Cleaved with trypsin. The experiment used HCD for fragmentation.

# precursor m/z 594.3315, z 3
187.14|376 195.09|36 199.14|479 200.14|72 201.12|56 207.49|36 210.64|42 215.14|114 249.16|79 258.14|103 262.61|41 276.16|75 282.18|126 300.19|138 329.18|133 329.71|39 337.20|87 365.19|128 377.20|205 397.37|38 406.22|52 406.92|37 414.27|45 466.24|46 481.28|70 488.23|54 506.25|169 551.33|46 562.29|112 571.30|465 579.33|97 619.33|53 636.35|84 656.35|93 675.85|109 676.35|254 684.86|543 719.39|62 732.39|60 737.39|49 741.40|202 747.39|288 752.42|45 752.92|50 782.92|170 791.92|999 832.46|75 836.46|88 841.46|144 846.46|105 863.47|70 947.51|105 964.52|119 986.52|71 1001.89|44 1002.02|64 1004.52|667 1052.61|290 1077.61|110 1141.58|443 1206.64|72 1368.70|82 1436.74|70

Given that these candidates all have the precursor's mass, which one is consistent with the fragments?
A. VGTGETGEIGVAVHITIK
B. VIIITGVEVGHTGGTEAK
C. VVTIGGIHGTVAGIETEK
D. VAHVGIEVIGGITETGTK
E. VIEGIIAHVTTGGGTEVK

C

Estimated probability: 99%
Peak labels: TI-CO internal 187.14, HG internal 195.09, b2 199.14, VT internal 201.12, TI internal 215.14, y2-H2O 258.14, y2 276.16, b3-H2O 282.18, b3 300.19, TIGG internal 329.18, y7-H2O++ 365.19, y3 377.20, y4-H2O 488.23, y4 506.25, y11-H2O++ 562.29, y11++ 571.30, y5 619.33, y13++ 656.35, y14-H2O++ 675.85, y6 676.35, y14++ 684.86, y15-H2O++ 732.39, y15++ 741.40, y7 747.39, y16-H2O++ 782.92, y16++ 791.92, y17-H2O++ 832.46, y17++ 841.46, y8 846.46, y9 947.51, y10-H2O 986.52, y10 1004.52, y11 1141.58, y14 1368.70